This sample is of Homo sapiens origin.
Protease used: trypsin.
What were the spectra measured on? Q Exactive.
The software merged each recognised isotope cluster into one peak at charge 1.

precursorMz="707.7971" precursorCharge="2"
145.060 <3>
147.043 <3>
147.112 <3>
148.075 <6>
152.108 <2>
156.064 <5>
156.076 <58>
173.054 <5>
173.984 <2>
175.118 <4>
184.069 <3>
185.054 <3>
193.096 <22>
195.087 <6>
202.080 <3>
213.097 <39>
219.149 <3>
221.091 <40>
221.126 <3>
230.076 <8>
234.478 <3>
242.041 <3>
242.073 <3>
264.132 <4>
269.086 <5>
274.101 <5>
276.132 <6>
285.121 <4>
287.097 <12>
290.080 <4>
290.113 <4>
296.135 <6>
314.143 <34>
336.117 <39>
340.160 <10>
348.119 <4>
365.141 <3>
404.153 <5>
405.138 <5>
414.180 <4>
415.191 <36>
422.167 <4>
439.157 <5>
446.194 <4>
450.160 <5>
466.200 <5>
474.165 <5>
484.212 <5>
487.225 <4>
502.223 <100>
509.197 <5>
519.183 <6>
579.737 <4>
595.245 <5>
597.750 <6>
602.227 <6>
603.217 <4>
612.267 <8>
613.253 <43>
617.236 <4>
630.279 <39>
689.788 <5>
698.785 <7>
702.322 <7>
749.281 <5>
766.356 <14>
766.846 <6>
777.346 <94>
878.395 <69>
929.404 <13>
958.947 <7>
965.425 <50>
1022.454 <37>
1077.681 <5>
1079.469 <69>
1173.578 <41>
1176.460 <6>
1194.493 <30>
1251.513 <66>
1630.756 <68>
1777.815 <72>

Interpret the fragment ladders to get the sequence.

Precursor m/z 707.7971, charge 2+, neutral mass 1413.580 Da.

y-ion series, C-terminus onward, starting at 19.018 (water plus a proton):
y1 156.076: +137.058 = H
y2 213.097: +57.021 = G
y3 314.143: +101.046 = T
y4 415.191: +101.048 = T
y5 502.223: +87.032 = S
y6 630.279: +128.056 = Q
y7 777.346: +147.067 = F
y8 878.395: +101.049 = T
y9 965.425: +87.030 = S
y10 1022.454: +57.029 = G
y11 1079.469: +57.015 = G
y12 1194.493: +115.024 = D
y13 1251.513: +57.020 = G
Subtract the last y ion from the whole peptide (MH+): 163.07 = Y

b ions, from the N-terminus, starting at a proton (1.007):
b2 221.091: +220.084 = a gap that may be G + Y (this step gives no order)
b3 336.117: +115.026 = D
b? 450.160: +114.043 = maybe N, or G + G

Sequence matched: YGDGGSTFQSTTGH (theoretical mass 1413.580 Da).

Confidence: secure, 99%
Peak labels: 502.223 [y5], 777.346 [y7], 878.395 [y8], 1079.469 [y11], 1251.513 [y13], 156.076 [y1], 965.425 [y9], 613.253 [y6-NH3], 221.091 [b2], 213.097 [y2], 630.279 [y6], 336.117 [b3], 1022.454 [y10], 415.191 [y4], 314.143 [y3], 1194.493 [y12], 193.096 [a2], 287.097 [internal-GDGG], 612.267 [y6-H2O], 230.076 [internal-GDG], 698.785 [parent-H2O++], 296.135 [y3-H2O], 276.132 [internal-FQ], 597.750 [y12++], 519.183 [b6-H2O], 195.087 [y2-H2O], 173.054 [internal-GD], 450.160 [b5], 484.212 [y5-H2O], 422.167 [a5], 202.080 [internal-GGS], 184.069 [internal-GGS-H2O], 145.060 [internal-GS]